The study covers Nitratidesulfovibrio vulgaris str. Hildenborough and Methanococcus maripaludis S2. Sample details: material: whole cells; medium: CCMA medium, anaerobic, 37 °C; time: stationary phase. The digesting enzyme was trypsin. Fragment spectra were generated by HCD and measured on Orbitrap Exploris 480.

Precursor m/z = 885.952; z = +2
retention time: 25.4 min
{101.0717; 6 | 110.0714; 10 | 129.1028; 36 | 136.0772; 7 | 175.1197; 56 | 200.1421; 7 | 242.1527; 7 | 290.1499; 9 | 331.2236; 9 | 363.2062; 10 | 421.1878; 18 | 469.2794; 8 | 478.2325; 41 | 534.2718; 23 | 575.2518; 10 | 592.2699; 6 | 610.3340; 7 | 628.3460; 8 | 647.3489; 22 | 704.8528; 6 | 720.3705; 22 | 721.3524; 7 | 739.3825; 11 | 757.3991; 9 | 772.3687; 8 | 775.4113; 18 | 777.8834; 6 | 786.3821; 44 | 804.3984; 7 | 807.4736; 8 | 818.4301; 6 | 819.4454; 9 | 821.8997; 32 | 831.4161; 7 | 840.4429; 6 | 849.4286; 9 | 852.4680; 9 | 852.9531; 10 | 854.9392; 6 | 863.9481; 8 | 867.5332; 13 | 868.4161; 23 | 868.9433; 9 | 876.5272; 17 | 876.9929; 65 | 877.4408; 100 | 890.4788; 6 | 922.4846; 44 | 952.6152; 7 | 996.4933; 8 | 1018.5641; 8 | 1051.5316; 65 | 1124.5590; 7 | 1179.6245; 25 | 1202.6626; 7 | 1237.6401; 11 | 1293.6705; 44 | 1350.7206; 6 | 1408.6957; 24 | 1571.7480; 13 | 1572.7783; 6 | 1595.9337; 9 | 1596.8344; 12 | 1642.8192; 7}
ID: KAYDNKEFQIIMDR
ID confidence: near certain, 99%
Theoretical neutral mass: 1769.8771 Da | Matched intensity: 66% | Bond coverage: 13 of 13 | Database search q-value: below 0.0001 | Source protein: Adenosylhomocysteinase (ahcY, Q72EH1) | Residues: 165-178
Peak labels:
{101.0717; 6 Q immonium | 110.0714; 10 none | 129.1028; 36 none | 136.0772; 7 Y immonium | 175.1197; 56 y1 | 200.1421; 7 b2 | 242.1527; 7 int(QI) | 290.1499; 9 y2 | 331.2236; 9 none | 363.2062; 10 b3 | 421.1878; 18 y3 | 469.2794; 8 none | 478.2325; 41 b4 | 534.2718; 23 y4 | 575.2518; 10 b5-NH3 | 592.2699; 6 b5 | 610.3340; 7 none | 628.3460; 8 none | 647.3489; 22 y5 | 704.8528; 6 y11^2+ | 720.3705; 22 b6 | 721.3524; 7 none | 739.3825; 11 none | 757.3991; 9 y6-H2O | 772.3687; 8 none | 775.4113; 18 y6 | 777.8834; 6 none | 786.3821; 44 y12^2+ | 804.3984; 7 none | 807.4736; 8 none | 818.4301; 6 none | 819.4454; 9 none | 821.8997; 32 y13^2+ | 831.4161; 7 b7-H2O | 840.4429; 6 none | 849.4286; 9 none | 852.4680; 9 none | 852.9531; 10 none | 854.9392; 6 none | 863.9481; 8 none | 867.5332; 13 none | 868.4161; 23 none | 868.9433; 9 none | 876.5272; 17 none | 876.9929; 65 none | 877.4408; 100 prec-NH3^2+ | 890.4788; 6 none | 922.4846; 44 y7 | 952.6152; 7 none | 996.4933; 8 b8 | 1018.5641; 8 none | 1051.5316; 65 y8 | 1124.5590; 7 b9 | 1179.6245; 25 y9 | 1202.6626; 7 none | 1237.6401; 11 b10 | 1293.6705; 44 y10 | 1350.7206; 6 b11 | 1408.6957; 24 y11 | 1571.7480; 13 y12 | 1572.7783; 6 none | 1595.9337; 9 none | 1596.8344; 12 none | 1642.8192; 7 y13}